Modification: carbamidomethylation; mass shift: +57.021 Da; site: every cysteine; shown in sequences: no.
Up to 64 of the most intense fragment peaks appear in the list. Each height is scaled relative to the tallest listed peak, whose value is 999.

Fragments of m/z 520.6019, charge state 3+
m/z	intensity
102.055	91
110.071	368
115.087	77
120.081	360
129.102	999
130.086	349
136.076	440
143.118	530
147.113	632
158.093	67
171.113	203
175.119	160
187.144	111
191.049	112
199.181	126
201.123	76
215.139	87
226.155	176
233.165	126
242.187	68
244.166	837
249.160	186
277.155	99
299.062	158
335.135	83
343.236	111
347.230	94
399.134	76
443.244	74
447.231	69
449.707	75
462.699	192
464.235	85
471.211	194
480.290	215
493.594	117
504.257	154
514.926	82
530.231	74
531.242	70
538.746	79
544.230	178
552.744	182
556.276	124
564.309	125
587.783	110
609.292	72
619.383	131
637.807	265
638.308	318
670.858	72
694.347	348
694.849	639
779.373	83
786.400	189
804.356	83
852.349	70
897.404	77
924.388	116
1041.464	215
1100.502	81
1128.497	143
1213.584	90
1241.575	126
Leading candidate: (ac)-M(ox)N(deam)KLEEHYIVPK - 0.85
PTMs: acetylation on the N-terminus, oxidation on M1 and deamidation on N2 | Formula: C70H110N16O22S | Calculated monoisotopic mass: 1558.7701 Da | Precursor error: +8.8 ppm | Share of listed intensity explained: 45% | Bonds covered: 8 of 11 | Order not fixed by the main ion series: M1-K3, L4-E5
Peak identities:
| m/z | ion |
|---|---|
| 147.11 | y1 |
| 244.17 | y2 |
| 343.24 | y3 |
| 619.38 | y5 |
| 443.24 | y7++ |
| 564.31 | y9++ |
| 804.36 | b6 |
| 471.21 | b7++ |
| 552.74 | b8++ |
| 609.29 | b9++ |
| 129.10 | y1-H2O |
| 130.09 | y1-NH3 |
| 226.16 | y2-H2O |
| 924.39 | b7-NH3 |
| 462.70 | b7-NH3++ |
| 544.23 | b8-NH3++ |
| 514.93 | precursor-NH3+++ |
| 102.06 | immonium E |
| 110.07 | immonium H |
| 136.08 | immonium Y |

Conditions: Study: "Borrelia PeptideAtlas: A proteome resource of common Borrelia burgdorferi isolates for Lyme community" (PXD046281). Material from Borreliella burgdorferi was analysed. Sample details: run type: fraction series; strain: B31-5A4; extract: total proteome, high pH reversed-phase fractionation; fraction: fraction 2.